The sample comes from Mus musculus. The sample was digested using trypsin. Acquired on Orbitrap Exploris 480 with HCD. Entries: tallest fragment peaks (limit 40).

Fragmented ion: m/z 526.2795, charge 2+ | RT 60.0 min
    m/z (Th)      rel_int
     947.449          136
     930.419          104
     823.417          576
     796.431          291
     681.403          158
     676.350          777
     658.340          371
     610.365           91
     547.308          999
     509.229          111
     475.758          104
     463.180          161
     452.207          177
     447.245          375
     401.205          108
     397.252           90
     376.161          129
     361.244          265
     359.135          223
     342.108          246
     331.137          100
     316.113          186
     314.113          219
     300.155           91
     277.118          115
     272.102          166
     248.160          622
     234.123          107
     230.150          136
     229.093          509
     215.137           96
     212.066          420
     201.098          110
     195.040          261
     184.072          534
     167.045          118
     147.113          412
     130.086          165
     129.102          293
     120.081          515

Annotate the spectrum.
y1-H2O 129.102
y1-NH3 130.086
y1 147.113
y3 397.252
y8++ 447.245
y9++ 475.758
y5 610.365
y6 681.403
y7 796.431

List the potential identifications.
TGPDANVHLK
Assignment confidence: near certain

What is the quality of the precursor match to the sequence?
The theoretical value, m/z 526.2802, yields a relative error of -1.3 ppm.

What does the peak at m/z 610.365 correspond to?
The peak at m/z 610.365 is y5: the last 5 residues (NVHLK), charge 1+.